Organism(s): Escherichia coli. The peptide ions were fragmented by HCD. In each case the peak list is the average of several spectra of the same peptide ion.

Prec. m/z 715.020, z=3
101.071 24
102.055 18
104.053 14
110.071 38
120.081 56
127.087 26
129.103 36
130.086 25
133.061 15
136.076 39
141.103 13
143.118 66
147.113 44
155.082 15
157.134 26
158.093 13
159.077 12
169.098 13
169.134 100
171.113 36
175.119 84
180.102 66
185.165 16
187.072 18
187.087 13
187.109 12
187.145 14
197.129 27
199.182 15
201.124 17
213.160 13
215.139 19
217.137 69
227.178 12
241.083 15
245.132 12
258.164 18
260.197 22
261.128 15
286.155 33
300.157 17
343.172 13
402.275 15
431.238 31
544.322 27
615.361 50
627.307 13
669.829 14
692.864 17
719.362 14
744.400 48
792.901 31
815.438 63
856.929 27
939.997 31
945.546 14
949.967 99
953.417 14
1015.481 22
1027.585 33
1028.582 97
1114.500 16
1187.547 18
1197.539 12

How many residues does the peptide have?
Its length is 20 residues.

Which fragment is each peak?
101.071 (immonium Q); 102.055 (immonium E); 104.053 (immonium M); 120.081 (immonium F); 158.093 (y1-17); 175.119 (y1); 217.137 (a2); 245.132 (b2); 343.172 (y3-17); 431.238 (y4); 544.322 (y5); 615.361 (y6); 669.829 (y13^2+); 719.362 (y14^2+); 744.400 (y7); 792.901 (y15^2+); 815.438 (y8); 856.929 (y16^2+); 949.967 (y18^2+); 1015.481 (y19^2+); 1114.500 (b10); 1197.539 (b11-18)

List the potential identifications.
LMGEQFVTGETIAEALANAR + a sodium ion in place of a proton (+21.982 Da) (site open) (near certain)

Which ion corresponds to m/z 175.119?
The identity of the m/z 175.119 peak is y1: the last residue (R), charge 1+.

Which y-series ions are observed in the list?
y1, y4, y5, y6, y7, y8, y13, y14, y15, y16, y18 and y19.

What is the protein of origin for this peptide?
Bifunctional protein PutA (putA, P09546), residues 254 to 273.